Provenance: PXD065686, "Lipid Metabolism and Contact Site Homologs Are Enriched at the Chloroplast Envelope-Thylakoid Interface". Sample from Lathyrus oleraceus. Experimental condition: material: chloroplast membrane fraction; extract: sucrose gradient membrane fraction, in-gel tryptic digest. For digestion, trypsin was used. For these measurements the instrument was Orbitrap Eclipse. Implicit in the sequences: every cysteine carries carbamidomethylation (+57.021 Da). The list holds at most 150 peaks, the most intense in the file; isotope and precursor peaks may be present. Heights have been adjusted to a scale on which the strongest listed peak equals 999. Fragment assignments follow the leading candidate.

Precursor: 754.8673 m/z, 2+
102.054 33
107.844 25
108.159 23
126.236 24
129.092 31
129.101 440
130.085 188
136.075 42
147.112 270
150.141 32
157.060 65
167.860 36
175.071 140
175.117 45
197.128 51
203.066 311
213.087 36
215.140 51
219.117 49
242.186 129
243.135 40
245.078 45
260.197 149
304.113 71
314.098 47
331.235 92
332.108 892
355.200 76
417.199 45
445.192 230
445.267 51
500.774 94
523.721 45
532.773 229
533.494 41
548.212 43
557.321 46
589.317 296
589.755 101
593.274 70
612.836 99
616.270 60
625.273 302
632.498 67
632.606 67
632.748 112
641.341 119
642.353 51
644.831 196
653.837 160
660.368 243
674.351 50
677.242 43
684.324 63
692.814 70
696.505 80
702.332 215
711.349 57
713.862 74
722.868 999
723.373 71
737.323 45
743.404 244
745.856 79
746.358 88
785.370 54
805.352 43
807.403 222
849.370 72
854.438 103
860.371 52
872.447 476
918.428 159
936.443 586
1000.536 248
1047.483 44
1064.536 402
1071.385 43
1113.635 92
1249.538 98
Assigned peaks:
m/z 147.112: y1
m/z 260.197: y2
m/z 331.235: y3
m/z 660.368: y6
m/z 807.403: y7
m/z 936.443: y8
m/z 1064.536: y9
m/z 532.773: y9++
m/z 589.317: y10++
m/z 653.837: y11++
m/z 711.349: y12++
m/z 203.066: b2
m/z 332.108: b3
m/z 445.192: b4
m/z 702.332: b6
m/z 849.370: b7
m/z 589.755: b10++
m/z 1249.538: b11
m/z 625.273: b11++
m/z 129.101: y1-H2O
m/z 130.085: y1-NH3
m/z 242.186: y2-H2O
m/z 642.353: y6-H2O
m/z 743.404: y7-CH4SO
m/z 872.447: y8-CH4SO
m/z 918.428: y8-H2O
m/z 1000.536: y9-CH4SO
m/z 500.774: y9-CH4SO++
m/z 644.831: y11-H2O++
m/z 314.098: b3-H2O
m/z 684.324: b6-H2O
m/z 785.370: b7-CH4SO
m/z 523.721: b9-H2O++
m/z 616.270: b11-H2O++
m/z 175.071: a2
m/z 304.113: a3
m/z 417.199: a4
m/z 722.868: precursor-CH4SO++
m/z 745.856: precursor-H2O++
m/z 746.358: precursor-NH3++
m/z 215.140: internal-EL-CO
m/z 243.135: internal-EL
m/z 245.078: internal-DE
m/z 102.054: imm(E)
m/z 723.373: precursor-CH4SO++ 13C
Peptide call: SDELKEM(ox)SQNALK, very strong
Elemental formula: C61H105N17O25S
Precursor error: +0.8 ppm
Matched intensity: 82%
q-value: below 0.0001
From protein: monogalactosyldiacylglycerol synthase (KIW84_060695, A0A9D4W2X5)
Species: Pisum sativum
Observed mass: 1507.720 Da
Residues the ladder does not order: S8-N10